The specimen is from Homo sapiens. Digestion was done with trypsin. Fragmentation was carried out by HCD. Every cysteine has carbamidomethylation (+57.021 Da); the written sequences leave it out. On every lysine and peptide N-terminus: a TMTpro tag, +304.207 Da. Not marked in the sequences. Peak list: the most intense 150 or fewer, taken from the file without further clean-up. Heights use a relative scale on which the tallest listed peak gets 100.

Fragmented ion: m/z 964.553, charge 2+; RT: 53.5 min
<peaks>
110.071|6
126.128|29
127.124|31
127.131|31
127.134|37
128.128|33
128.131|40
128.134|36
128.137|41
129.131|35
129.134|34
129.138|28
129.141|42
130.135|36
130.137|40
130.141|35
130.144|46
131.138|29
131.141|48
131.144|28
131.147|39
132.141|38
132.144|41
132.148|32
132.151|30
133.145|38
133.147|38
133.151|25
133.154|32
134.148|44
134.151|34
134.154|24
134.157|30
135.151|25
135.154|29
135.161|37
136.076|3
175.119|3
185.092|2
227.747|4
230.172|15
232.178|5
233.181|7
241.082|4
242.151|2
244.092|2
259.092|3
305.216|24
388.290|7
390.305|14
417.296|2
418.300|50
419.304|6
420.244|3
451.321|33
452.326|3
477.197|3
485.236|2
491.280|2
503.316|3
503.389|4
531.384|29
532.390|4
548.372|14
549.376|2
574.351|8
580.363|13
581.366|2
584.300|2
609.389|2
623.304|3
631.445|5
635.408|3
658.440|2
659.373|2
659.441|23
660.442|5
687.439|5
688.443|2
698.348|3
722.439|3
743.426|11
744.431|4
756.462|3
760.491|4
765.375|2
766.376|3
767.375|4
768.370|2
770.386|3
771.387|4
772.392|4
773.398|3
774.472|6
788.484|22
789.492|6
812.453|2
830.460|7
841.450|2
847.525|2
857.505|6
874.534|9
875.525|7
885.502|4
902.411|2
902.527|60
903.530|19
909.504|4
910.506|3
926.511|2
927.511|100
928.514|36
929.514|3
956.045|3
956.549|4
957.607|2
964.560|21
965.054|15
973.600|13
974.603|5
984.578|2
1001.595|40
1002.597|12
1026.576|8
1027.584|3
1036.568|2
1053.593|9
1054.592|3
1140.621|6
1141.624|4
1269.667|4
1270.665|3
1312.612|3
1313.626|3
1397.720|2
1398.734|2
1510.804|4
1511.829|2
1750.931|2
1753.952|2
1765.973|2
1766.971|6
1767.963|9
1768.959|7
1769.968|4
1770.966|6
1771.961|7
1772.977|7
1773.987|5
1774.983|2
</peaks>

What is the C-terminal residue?
K (lysine).

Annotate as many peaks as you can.
126.128 tag reporter, 127.124 tag reporter, 127.131 tag reporter, 127.134 tag reporter, 128.128 tag reporter, 128.131 tag reporter, 128.134 tag reporter, 128.137 tag reporter, 129.131 tag reporter, 129.134 tag reporter, 129.138 tag reporter, 129.141 tag reporter, 130.135 tag reporter, 130.137 tag reporter, 130.141 tag reporter, 130.144 tag reporter, 131.138 tag reporter, 131.141 tag reporter, 131.144 tag reporter, 131.147 tag reporter, 132.141 tag reporter, 132.144 tag reporter, 132.148 tag reporter, 132.151 tag reporter, 133.145 tag reporter, 133.147 tag reporter, 133.151 tag reporter, 133.154 tag reporter, 134.148 tag reporter, 134.151 tag reporter, 134.154 tag reporter, 134.157 tag reporter, 135.151 tag reporter, 135.154 tag reporter, 135.161 tag reporter, 136.076 Imm-Y, 185.092 PS internal, 242.151 LQ internal, 244.092 EN internal, 305.216 whole tag, 390.305 a1, 418.300 b1, 419.304 b1 iso1, 451.321 y1, 452.326 y1 iso1, 477.197 PSYE internal, 485.236 LQEN internal, 503.389 a2, 531.384 b2, 532.390 b2 iso1, 580.363 y2, 581.366 y2 iso1, 631.445 a3, 659.441 b3, 660.442 b3 iso1, 743.426 y3, 744.431 y3 iso1, 760.491 a4, 788.484 b4, 789.492 b4 iso1, 812.453 y4-H2O, 830.460 y4, 874.534 a5, 885.502 b5-NH3, 902.527 b5, 903.530 b5 iso1, 909.504 y5-H2O, 910.506 y5-H2O iso1, 927.511 y5, 928.514 y5 iso1, 929.514 y5 iso2, 956.045 parent-NH3++, 956.549 parent-NH3++ iso1, 973.600 a6, 974.603 a6 iso1, 1001.595 b6, 1002.597 b6 iso1, 1026.576 y6, 1027.584 y6 iso1, 1140.621 y7, 1141.624 y7 iso1, 1269.667 y8, 1270.665 y8 iso1, 1397.720 y9, 1398.734 y9 iso1, 1510.804 y10

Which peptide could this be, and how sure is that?
LLQENVPSYEK (confident, 99%)

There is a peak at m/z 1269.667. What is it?
The signal at m/z 1269.667 corresponds to y8, namely the last 8 residues (ENVPSYEK), charge 1+.

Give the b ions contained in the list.
b1, b2, b3, b4, b5 and b6.

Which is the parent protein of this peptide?
GPI ethanolamine phosphate transferase 2, catalytic subunit (PIGG, Q5H8A4), residues 361 to 371.